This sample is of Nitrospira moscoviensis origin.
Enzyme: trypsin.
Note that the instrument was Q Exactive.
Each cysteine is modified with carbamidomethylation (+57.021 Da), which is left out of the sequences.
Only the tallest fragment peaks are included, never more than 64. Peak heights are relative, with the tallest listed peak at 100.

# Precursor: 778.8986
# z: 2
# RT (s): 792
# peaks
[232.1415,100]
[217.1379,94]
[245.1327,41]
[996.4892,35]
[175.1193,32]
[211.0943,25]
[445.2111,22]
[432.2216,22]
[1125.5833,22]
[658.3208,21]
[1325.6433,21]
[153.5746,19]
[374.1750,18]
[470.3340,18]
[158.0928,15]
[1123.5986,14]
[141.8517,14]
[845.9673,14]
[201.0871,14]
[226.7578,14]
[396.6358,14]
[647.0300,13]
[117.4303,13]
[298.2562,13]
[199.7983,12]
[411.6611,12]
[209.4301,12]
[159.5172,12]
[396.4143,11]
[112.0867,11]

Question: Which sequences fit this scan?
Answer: MIEAVARQPEAEGR 0.99

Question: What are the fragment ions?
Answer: imm R-NH3 (112.0867), y1-NH3 (158.0928), y1 (175.1193), int. EA (201.0871), a2 (217.1379), y2 (232.1415), b2 (245.1327), b3 (374.1750), y4 (432.2216), b4 (445.2111), y6 (658.3208), y9-NH3 (996.4892), b10 (1125.5833), b12 (1325.6433)

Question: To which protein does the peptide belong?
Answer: ATP synthase subunit c (atpE, A0A0K2GHY7), residues 22 to 35.